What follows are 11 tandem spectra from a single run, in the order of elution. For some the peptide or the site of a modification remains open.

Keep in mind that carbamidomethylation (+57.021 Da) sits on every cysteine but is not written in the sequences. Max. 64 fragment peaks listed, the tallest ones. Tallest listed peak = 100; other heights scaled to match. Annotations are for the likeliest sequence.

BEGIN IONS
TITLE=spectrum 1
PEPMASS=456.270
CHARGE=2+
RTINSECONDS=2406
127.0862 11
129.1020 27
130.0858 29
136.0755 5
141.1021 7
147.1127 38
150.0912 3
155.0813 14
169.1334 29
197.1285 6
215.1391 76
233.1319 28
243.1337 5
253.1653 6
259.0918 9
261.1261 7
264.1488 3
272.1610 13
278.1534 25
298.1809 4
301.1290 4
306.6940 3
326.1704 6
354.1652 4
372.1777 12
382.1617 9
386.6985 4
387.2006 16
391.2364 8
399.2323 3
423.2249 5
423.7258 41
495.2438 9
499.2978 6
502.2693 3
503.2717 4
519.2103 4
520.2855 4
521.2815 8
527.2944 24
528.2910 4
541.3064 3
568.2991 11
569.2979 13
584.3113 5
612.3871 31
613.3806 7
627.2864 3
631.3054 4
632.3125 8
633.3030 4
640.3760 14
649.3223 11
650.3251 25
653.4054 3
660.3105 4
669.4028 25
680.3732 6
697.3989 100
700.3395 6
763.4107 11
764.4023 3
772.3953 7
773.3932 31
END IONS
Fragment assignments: y2 at 215.14; y3 at 272.16; b3 at 399.23; b4 at 527.29; b4(2+) at 264.15; b5 at 640.38; b6 at 697.40; y2-18 at 197.13; b2-17 at 253.17; b6-17 at 680.37; a4 at 499.30; a5 at 612.39; a6 at 669.40
Rank 1: LREQLGPV (prob. 0.95)
Species: Homo sapiens
Observed mass: 910.525 Da

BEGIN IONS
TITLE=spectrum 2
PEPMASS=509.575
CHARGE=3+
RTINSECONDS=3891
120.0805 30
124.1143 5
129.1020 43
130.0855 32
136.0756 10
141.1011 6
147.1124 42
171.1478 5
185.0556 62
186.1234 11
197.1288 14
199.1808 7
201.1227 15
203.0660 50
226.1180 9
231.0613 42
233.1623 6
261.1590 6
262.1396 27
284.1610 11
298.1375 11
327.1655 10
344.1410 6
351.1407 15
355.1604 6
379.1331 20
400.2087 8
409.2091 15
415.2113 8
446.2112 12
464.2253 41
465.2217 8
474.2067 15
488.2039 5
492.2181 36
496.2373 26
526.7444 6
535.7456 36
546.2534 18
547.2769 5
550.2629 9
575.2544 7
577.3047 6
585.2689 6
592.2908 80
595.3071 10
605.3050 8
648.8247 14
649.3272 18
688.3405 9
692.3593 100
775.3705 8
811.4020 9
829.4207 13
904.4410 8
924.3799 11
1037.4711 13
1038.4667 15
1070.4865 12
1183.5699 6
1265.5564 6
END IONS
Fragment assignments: y1 at 147.11; y2 at 262.14; y3 at 409.21; y4 at 496.24; y5 at 595.31; y6 at 692.36; y7 at 829.42; y7(2+) at 415.21; y10 at 1070.49; y10(2+) at 535.75; y11 at 1183.57; y11(2+) at 592.29; y12(2+) at 648.82; b2 at 231.06; b3 at 344.14; b12 at 1265.56; y1-18 at 129.10; y1-17 at 130.09; y5-18 at 577.30; y7-18 at 811.40; y10-18(2+) at 526.74; a2 at 203.07; internal PV at 197.13; internal PVS at 284.16; internal LN(-17.03)GS at 355.16; internal N(-17.03)GSH at 379.13; internal PVSFD at 546.25; F immonium at 120.08; y12(2+) M+1 at 649.33
Rank 1: DDILN(-17.03)GSHPVSFDK (prob. 0.70); alternatively something unlisted (prob. 0.30)
Observed mass: 1525.703 Da

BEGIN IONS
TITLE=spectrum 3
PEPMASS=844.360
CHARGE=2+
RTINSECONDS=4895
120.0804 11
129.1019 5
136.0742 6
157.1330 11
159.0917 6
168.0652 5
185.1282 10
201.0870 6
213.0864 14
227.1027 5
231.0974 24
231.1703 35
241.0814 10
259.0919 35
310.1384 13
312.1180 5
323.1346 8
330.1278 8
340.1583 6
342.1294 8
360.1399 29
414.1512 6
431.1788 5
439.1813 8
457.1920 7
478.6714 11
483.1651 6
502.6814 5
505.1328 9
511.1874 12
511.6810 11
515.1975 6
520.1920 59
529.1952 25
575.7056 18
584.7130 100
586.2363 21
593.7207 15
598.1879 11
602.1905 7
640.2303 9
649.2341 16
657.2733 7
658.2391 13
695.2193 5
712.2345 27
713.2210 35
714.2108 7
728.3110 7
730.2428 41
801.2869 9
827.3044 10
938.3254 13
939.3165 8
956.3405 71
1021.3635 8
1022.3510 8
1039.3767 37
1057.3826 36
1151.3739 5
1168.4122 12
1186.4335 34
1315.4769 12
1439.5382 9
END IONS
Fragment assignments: y2 at 231.17; b3 at 340.16; b6 at 730.24; b7 at 827.30; b8 at 956.34; b9 at 1057.38; b10 at 1186.43; b11 at 1315.48; b3-17 at 323.13; b4-17 at 483.17; b5-17 at 598.19; b6-18 at 712.23; b6-17 at 713.22; b8-18 at 938.33; b8-17 at 939.32; b9-18 at 1039.38; b10-18 at 1168.41; b13-18 at 1439.54; internal EEA-18 at 312.12; internal EEA at 330.13; internal DPE at 342.13; internal ETE at 360.14; internal TEEA at 431.18; internal PETE at 457.19; internal NCDD at 505.13; internal PETEE at 586.24; internal PNCDD at 602.19; internal PETEEA at 657.27
Rank 1: QPNCDDPETEEAALV (prob. 0.99)
Species: Homo sapiens
Observed mass: 1686.705 Da

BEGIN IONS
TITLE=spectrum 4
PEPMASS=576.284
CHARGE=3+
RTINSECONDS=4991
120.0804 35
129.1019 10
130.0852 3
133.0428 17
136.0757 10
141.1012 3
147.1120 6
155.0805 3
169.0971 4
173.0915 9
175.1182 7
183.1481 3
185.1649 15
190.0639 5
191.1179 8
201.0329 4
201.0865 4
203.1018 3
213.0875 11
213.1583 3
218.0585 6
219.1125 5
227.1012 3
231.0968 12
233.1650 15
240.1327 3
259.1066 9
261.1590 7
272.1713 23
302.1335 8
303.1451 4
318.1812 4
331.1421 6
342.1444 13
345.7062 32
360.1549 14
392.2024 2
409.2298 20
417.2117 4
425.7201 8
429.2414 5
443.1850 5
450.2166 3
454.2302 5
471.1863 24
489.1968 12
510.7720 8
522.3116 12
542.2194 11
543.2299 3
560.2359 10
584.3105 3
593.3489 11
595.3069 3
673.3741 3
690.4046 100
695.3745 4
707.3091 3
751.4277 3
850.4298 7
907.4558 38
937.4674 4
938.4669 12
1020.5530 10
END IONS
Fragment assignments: y1 at 175.12; y2 at 272.17; y3 at 409.23; y4 at 522.31; y5 at 593.35; y6 at 690.40; y6(2+) at 345.71; y7 at 850.43; y7(2+) at 425.72; y8 at 907.46; y8(2+) at 454.23; y9 at 1020.55; y9(2+) at 510.77; y10(2+) at 584.31; b2 at 259.11; b3 at 360.15; b4 at 489.20; b5 at 560.24; b6 at 707.31; y3-17 at 392.20; y6-17 at 673.37; y7-17(2+) at 417.21; b3-18 at 342.14; b4-18 at 471.19; b5-18 at 542.22; internal PA-28 at 141.10; internal PA at 169.10; internal EA-28 at 173.09; internal GC-28 at 190.06; internal AF-28 at 191.12; internal EA at 201.09; internal TE-28 at 203.10; internal TE-18 at 213.09; internal GC at 218.06; internal AF at 219.11; internal TE at 231.10; internal FL-28 at 233.17; internal FL at 261.16; internal TEA at 302.13; internal FLG at 318.18; internal LGC at 331.14; F immonium at 120.08; C(cam) immonium at 133.04
Rank 1: (-18.01)-EFTEAFLGCPAIHPR (prob. 0.75); alternatively something unlisted (prob. 0.25)
Observed mass: 1725.830 Da

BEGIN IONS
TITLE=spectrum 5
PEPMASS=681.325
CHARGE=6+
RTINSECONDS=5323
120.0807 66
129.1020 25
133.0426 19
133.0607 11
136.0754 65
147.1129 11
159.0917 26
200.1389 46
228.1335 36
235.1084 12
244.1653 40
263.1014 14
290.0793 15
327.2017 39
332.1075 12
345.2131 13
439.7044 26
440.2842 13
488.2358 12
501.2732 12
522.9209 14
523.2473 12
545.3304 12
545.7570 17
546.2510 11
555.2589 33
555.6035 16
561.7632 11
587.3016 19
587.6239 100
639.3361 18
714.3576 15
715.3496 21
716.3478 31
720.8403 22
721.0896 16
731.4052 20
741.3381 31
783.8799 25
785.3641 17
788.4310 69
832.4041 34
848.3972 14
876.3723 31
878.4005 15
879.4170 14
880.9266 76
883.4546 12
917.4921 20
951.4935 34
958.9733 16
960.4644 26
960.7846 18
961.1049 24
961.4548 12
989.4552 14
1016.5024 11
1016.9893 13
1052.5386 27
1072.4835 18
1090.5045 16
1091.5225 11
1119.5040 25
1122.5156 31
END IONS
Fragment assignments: y5 at 555.26; y6 at 741.34; y7 at 878.40; y7(2+) at 439.70; y9 at 1122.52; y9(2+) at 561.76; y12(2+) at 715.35; y13(2+) at 783.88; y13(3+) at 522.92; y14(2+) at 832.40; y15(2+) at 880.93; y15(3+) at 587.62; y17(2+) at 958.97; y18(2+) at 1016.50; y25(3+) at 960.46; b2 at 228.13; b3 at 327.20; b4 at 440.28; b6 at 714.36; b14(2+) at 848.40; a2 at 200.14; internal FD-28 at 235.11; internal FD at 263.10; internal CE at 290.08; internal PPHLGH at 639.34; F immonium at 120.08; C(cam) immonium at 133.04; W immonium at 159.09
Rank 1: NLVINCEVFDPQEHENIN(+0.98)GVPPHLGHPFHWGGHER (prob. 0.85); alternatively something unlisted (prob. 0.15)
Species: Homo sapiens
Observed mass: 4081.906 Da

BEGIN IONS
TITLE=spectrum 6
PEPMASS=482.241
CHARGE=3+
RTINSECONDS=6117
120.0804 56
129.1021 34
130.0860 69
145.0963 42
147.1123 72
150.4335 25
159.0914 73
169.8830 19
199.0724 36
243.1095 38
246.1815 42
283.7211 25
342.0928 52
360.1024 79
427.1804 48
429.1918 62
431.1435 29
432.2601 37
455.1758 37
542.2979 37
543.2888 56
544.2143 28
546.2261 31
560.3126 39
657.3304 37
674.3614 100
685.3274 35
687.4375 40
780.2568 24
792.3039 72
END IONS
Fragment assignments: y1 at 147.11; y2 at 246.18; y3 at 432.26; y4 at 560.31; y5 at 674.36; b3 at 360.10; b5 at 544.21; y1-18 at 129.10; y1-17 at 130.09; y4-17 at 543.29; y5-17 at 657.33; b3-18 at 342.09; b4-18 at 455.18; internal NQ at 243.11; W immonium at 159.09
Rank 1: EDDLANINQWVK (prob. 0.99)
Species: Homo sapiens
Observed mass: 1443.701 Da

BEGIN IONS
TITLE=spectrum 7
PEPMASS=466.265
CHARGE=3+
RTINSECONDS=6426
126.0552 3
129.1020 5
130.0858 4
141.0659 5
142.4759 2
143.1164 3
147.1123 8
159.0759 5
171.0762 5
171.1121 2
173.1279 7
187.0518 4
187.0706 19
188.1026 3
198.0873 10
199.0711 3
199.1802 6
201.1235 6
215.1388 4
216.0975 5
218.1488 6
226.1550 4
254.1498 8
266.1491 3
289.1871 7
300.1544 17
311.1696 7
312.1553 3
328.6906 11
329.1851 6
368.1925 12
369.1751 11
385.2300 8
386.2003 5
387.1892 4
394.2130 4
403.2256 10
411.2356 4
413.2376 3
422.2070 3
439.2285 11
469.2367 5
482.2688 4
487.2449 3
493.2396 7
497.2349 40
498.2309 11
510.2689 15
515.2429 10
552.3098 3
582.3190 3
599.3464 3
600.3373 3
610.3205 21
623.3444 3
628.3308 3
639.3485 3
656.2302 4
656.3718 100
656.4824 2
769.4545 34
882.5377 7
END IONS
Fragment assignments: y1 at 147.11; y2 at 218.15; y3 at 289.19; y4 at 403.23; y6 at 599.35; y7 at 656.37; y7(2+) at 328.69; y8 at 769.45; y8(2+) at 385.23; y9 at 882.54; b2 at 216.10; b3 at 329.19; b4 at 386.20; b5 at 515.24; b6 at 628.33; y1-18 at 129.10; y1-17 at 130.09; y2-17 at 201.12; y6-17 at 582.32; y7-17 at 639.35; b2-18 at 198.09; b2-17 at 199.07; b3-18 at 311.17; b3-17 at 312.16; b4-18 at 368.19; b4-17 at 369.18; b5-18 at 497.23; b6-18 at 610.32; a2 at 188.10; a6 at 600.34; internal GT(-18.01) at 141.07; internal LG-28 at 143.12; internal GE-28 at 159.08; internal LG at 171.11; internal GE at 187.07; internal IGT(-18.01) at 254.15; internal LGE at 300.15; internal SLGE at 387.19; internal LGEL at 413.24
Rank 1: QSLGELIGT(-18.01)LNAAK (prob. 0.85); alternatively something unlisted (prob. 0.15)
Species: Homo sapiens
Observed mass: 1395.773 Da

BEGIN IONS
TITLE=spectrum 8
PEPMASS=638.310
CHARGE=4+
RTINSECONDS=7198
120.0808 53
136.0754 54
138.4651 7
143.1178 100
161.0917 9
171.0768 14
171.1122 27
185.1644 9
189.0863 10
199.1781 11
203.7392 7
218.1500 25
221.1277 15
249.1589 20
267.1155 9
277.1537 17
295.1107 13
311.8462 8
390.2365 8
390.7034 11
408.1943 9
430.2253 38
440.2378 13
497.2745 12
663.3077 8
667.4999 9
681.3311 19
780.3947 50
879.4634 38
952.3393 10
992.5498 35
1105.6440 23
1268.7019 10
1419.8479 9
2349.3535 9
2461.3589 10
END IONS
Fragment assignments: y2 at 218.15; y4 at 430.23; y6 at 681.33; y7 at 780.39; y7(2+) at 390.70; y8 at 879.46; y8(2+) at 440.24; y9 at 992.55; y10 at 1105.64; y11 at 1268.70; b2 at 171.11; a2 at 143.12; internal ST-28 at 161.09; internal ST-18 at 171.08; internal ST at 189.09; internal YL-28 at 249.16; internal MY-28 at 267.12; internal YL at 277.15; internal MY at 295.11; internal YLL at 390.24; internal MYL at 408.19; F immonium at 120.08; Y immonium at 136.08
Rank 1: GISTFTDEDNAMYLLVVNHPDAK (prob. 0.90)
Species: Homo sapiens
Observed mass: 2549.211 Da

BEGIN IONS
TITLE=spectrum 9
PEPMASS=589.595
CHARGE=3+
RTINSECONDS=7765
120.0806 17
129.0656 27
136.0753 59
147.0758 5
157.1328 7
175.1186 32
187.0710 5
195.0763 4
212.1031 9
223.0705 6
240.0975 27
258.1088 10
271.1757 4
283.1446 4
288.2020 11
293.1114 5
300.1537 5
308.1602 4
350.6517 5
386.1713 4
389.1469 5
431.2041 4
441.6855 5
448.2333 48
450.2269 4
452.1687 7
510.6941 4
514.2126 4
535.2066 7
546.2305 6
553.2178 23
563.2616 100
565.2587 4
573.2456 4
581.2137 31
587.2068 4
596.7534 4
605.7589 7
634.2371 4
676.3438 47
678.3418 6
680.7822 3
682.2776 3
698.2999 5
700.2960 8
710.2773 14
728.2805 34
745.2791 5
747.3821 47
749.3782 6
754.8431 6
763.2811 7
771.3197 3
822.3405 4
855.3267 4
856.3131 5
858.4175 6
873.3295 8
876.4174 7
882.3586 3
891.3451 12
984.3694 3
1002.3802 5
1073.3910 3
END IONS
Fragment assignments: y1 at 175.12; y2 at 288.20; y3 at 448.23; y4 at 563.26; y5 at 676.34; y6 at 747.38; y7 at 876.42; b2 at 258.11; b5 at 581.21; b6 at 728.28; b7 at 891.35; y2-17 at 271.18; y3-17 at 431.20; y4-17 at 546.23; y7-18 at 858.42; b2-18 at 240.10; b6-18 at 710.28; b7-18 at 873.33; b8-18 at 1002.38; a5 at 553.22; internal YE at 293.11; internal ALD at 300.15; internal LDC at 389.15; internal QLGE(+23.96) at 452.17; F immonium at 120.08; Y immonium at 136.08
Rank 1: EQLGEFYEALDCLR plus an aluminium ion in place of three protons (+23.958 Da), site not determined (prob. 0.90)
Species: Homo sapiens
Observed mass: 1765.763 Da

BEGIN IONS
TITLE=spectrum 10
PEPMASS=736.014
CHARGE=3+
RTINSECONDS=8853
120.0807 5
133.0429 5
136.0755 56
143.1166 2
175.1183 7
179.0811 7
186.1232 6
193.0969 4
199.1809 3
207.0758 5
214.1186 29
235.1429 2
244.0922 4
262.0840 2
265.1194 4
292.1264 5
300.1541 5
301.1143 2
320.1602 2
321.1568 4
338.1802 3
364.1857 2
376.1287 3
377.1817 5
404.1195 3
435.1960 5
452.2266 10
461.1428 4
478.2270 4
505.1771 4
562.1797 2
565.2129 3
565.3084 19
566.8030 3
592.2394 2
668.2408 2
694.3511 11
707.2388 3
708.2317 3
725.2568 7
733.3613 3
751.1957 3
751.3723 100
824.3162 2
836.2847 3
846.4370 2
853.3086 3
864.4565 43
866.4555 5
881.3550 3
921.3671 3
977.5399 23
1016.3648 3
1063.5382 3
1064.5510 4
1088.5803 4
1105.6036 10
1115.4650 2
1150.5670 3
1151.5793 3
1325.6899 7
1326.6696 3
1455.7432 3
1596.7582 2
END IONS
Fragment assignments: y1 at 175.12; y2 at 338.18; y3 at 452.23; y4 at 565.31; y5 at 694.35; y6 at 751.37; y7 at 864.46; y8 at 977.54; y9 at 1105.60; y11 at 1325.69; b2 at 214.12; b3 at 377.18; b4 at 478.23; b7 at 881.36; y2-17 at 321.16; y3-17 at 435.20; y6-18 at 733.36; y7-18 at 846.44; y9-17 at 1088.58; a2 at 186.12; internal NE at 244.09; internal TC at 262.08; internal YT at 265.12; internal YQ at 292.13; internal LGE at 300.15; internal NEG at 301.11; internal VYT at 364.19; internal TCN at 376.13; internal CNEG at 461.14; C(cam) immonium at 133.04; Y immonium at 136.08
Rank 1: (+43.01)-AVYTCNEGYQLLGEINYR (prob. 0.85); alternatively something unlisted (prob. 0.15)
Species: Homo sapiens
Observed mass: 2205.020 Da

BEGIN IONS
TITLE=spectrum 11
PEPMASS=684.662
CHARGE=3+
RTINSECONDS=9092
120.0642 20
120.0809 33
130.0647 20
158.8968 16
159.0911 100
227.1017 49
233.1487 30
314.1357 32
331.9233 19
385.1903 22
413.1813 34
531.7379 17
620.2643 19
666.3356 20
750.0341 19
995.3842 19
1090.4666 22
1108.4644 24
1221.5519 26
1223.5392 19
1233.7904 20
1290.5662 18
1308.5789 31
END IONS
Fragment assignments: y1 at 120.06; y2 at 233.15; b5 at 620.26; b9 at 995.38; b10 at 1108.46; b11 at 1221.55; b12 at 1308.58; b10-18 at 1090.47; b12-18 at 1290.57; internal PE at 227.10; internal SPE at 314.14; internal PEW at 413.18; F immonium at 120.08; W immonium at 159.09
Rank 1: FGMHFCGGTLISPEWVLT (prob. 0.90)
Species: Homo sapiens
Observed mass: 2050.964 Da

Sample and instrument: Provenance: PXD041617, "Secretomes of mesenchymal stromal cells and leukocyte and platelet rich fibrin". In terms of species, the sample is from Homo sapiens. Recorded for this sample: material: L-PRF conditioned medium; extract: conditioned medium, 3 kDa ultrafiltration. Enzymatic digestion was performed using trypsin. Mass spectrometer LTQ Orbitrap Elite, fragmentation HCD.